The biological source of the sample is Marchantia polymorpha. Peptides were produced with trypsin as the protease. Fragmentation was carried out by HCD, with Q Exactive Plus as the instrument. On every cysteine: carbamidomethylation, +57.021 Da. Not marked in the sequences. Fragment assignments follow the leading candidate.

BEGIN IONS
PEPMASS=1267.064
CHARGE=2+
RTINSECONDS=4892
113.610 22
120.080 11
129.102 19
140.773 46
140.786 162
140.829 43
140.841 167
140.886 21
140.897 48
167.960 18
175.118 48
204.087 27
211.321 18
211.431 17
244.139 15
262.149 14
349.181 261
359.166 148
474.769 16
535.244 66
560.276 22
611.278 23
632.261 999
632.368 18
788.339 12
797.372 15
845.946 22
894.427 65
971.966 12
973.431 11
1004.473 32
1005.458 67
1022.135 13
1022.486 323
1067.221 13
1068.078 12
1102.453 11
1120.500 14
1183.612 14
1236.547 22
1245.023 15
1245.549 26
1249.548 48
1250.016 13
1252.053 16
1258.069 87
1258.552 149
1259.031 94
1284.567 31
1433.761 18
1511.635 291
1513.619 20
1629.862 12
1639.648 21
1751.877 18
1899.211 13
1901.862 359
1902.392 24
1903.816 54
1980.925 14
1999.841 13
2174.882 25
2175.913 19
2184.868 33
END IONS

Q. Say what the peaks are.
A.
y1	175.118
y2	262.149
y3	349.181
y5	611.278
y7	797.372
y8	894.427
y9	1022.486
y11	1284.567
y17	1901.862
b2	244.139
b3	359.166
b6	632.261
b8	788.339
b10	973.431
b11	1120.500
b12	1249.548
b14	1511.635
y9-H2O	1004.473
y9-NH3	1005.458
y18-NH3	1999.841
p-H2O++	1258.069
p-NH3++	1258.552
F immonium	120.080

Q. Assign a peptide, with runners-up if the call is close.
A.
1. SRDGTN(+0.98)GVANFEFDQPSVFDSSR (confidence 99%)

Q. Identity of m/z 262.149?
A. The ion at m/z 262.149 is y2, corresponding to the last 2 residues (SR), charge 1+.

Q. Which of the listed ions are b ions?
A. b2, b3, b6, b8, b10, b11, b12 and b14.

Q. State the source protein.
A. Photosystem II reaction center Psb28 protein (AXG93_903s1130, A0A176W136), residues 186 to 208.